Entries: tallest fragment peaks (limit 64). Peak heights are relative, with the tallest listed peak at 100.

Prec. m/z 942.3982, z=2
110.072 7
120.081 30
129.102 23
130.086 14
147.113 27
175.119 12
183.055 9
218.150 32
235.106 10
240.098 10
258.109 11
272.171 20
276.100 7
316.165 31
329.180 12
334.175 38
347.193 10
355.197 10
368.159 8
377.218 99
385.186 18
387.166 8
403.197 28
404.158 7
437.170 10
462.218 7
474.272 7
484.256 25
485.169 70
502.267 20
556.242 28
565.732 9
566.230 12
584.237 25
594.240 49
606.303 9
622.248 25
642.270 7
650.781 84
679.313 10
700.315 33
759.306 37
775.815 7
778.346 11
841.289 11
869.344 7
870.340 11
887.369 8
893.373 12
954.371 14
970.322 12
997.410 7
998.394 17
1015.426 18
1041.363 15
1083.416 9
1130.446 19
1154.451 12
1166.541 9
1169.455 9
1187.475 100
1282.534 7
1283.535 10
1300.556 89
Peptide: FSVC[+47.9847]VLGDQQHC[+57.0215]DEAK 90%
Theoretical neutral mass: 1882.7826 Da
Organism: Homo sapiens
Residues whose order the peaks leave open: F1-S2
Peak assignments:
- 110.07: imm(H)
- 120.08: imm(F)
- 129.10: y1-H2O
- 130.09: y1-NH3
- 147.11: y1
- 218.15: y2
- 235.11: b2
- 316.17: b3-H2O
- 329.18: y3-H2O
- 334.18: b3
- 347.19: y3
- 437.17: int SVC[+47.9847]V
- 462.22: y4
- 485.17: b4
- 556.24: a5
- 565.73: y9++
- 566.23: b5-H2O
- 584.24: b5
- 594.24: y10++
- 622.25: y5
- 642.27: y11-NH3++
- 650.78: y11++
- 679.31: b6-H2O
- 700.32: y12++
- 759.31: y6
- 775.82: y13++
- 869.34: b15++
- 870.34: y7-NH3
- 887.37: y7
- 998.39: y8-NH3
- 1015.43: y8
- 1130.45: y9
- 1169.46: y10-H2O
- 1187.48: y10
- 1282.53: y11-H2O
- 1283.54: y11-NH3
- 1300.56: y11

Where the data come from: The sample material stems from Homo sapiens. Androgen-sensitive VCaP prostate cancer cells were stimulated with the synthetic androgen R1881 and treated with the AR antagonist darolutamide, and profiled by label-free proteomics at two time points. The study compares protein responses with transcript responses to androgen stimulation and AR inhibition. Experimental condition: strain: VCaP; material: prostate cancer cell line. For digestion, trypsin was used. Instrument: Q Exactive Plus; fragmentation: HCD.